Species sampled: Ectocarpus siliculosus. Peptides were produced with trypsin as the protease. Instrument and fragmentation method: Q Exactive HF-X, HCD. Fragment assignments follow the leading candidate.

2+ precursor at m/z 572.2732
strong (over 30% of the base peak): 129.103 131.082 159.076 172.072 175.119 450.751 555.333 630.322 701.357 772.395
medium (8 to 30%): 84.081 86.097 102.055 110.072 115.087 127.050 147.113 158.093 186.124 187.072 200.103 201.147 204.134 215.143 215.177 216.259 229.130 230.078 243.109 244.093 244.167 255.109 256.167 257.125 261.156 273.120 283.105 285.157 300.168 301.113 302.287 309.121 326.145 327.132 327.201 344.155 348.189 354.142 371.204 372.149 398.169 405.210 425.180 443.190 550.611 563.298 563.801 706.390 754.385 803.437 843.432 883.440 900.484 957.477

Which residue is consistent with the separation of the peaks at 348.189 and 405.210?
The step is 57.021; glycine (G) has residue mass 57.021 and matches it.

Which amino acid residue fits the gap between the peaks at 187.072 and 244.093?
The peaks are 57.021 apart, matching glycine (G) with residue mass 57.021.

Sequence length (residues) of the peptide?
15 residues long.

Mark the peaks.
84.081 imm. K-NH3; 129.103 y1-H2O; 147.113 y1; 159.076 a2; 172.072 int GGG; 187.072 b2; 200.103 int GAA; 230.078 int N[Deamidated]GG; 243.109 int AGGG; 244.093 b3; 257.125 int GGAA; 273.120 a4; 283.105 b4-H2O; 301.113 b4; 344.155 a5; 348.189 y4; 354.142 b5-H2O; 372.149 b5; 405.210 y5; 425.180 b6-H2O; 443.190 b6; 630.322 y8; 701.357 y9; 754.385 y10-H2O; 772.395 y10; 843.432 y11; 957.477 y13

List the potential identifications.
* AN[Deamidated]GGAAAGPAGGGSK: confident

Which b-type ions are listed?
b2, b3, b4, b5 and b6.

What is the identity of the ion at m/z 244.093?
The peak at m/z 244.093 is b3: the first 3 residues (ANG), charge 1+.

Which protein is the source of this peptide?
Ubiquitin-protein ligase (Esi_0086_0094, D7G818), residues 127 to 141.

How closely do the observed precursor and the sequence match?
Expected m/z 572.2731; deviation +0.2 ppm.